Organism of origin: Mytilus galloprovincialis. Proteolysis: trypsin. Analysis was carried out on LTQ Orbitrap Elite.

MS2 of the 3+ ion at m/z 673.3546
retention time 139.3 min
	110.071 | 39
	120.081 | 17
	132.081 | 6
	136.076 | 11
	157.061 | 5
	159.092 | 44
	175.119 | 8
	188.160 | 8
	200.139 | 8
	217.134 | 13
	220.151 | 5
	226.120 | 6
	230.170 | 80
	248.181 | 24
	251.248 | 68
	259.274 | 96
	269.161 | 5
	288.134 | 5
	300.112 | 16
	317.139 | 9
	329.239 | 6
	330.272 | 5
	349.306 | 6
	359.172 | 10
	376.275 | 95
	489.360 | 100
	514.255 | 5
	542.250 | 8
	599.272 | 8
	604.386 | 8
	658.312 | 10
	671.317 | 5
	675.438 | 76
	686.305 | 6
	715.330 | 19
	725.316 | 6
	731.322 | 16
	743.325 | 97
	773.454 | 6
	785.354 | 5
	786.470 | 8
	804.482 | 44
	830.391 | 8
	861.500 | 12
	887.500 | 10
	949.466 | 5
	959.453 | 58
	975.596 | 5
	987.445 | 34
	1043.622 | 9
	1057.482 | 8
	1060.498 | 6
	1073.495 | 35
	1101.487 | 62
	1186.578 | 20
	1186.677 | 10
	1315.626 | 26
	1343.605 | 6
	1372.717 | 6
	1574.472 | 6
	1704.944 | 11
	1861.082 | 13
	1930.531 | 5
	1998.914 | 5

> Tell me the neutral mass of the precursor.
2017.042 Da, which is the difference m/z − 1.00728 multiplied by 3.

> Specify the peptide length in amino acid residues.
Its length is 15 residues.

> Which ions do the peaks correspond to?
y2 489.360; b7 743.325; y1 376.275; intact tag 230.170; y3 675.438; b10 1101.487; a9 959.453; imm(W) 159.092; y4 804.482; a10 1073.495; b9 987.445; a12 1315.626; a7 715.330; imm(F) 120.081; b2-NH3 300.112; internal PFN 359.172; a6 658.312; b2 317.139; b5 599.272; b4 542.250; y4-H2O 786.470; b12 1343.605; b7-H2O 725.316; b6 686.305; internal PQ 226.120; a4 514.255

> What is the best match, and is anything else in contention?
C[+57.0215]RPQGSGPFNIEWLK[+229.1629]
Posterior probability: 99%

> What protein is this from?
Heparan sulfate proteoglycan 2 (Perlecan) (MGAL_10B066868, A0A8B6E7A6), residues 643 to 657.

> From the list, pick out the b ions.
b2, b4, b5, b6, b7, b9, b10 and b12.

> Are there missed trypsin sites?
No.

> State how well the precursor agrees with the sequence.
Against the calculated m/z of 673.3542, the error is +0.7 ppm.